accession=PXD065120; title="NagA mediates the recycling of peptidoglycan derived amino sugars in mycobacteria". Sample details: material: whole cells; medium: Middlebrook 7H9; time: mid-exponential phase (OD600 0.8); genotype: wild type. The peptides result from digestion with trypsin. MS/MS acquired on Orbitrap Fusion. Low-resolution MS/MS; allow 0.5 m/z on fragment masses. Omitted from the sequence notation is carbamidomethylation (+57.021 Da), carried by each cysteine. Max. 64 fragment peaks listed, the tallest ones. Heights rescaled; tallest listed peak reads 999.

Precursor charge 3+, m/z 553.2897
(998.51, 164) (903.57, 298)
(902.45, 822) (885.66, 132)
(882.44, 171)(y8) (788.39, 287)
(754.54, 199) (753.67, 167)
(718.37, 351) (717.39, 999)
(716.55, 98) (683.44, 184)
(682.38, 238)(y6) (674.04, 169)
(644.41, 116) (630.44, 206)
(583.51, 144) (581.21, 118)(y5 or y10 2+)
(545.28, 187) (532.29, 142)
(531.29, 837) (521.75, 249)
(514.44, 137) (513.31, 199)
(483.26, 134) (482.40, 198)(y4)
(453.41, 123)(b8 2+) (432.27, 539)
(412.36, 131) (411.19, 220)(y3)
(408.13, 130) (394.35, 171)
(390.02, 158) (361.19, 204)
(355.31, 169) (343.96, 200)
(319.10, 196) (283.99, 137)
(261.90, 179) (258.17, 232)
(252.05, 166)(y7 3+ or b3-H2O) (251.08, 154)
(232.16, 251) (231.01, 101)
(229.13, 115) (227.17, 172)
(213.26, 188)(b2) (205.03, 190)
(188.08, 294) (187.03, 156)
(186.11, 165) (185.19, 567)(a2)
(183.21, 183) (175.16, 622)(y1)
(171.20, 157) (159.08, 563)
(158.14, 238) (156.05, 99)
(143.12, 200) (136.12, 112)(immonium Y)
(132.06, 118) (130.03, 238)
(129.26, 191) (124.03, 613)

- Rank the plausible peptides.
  {"VIGLDYDEATVAHVR": "almost certain"}

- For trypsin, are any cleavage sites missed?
  None were missed.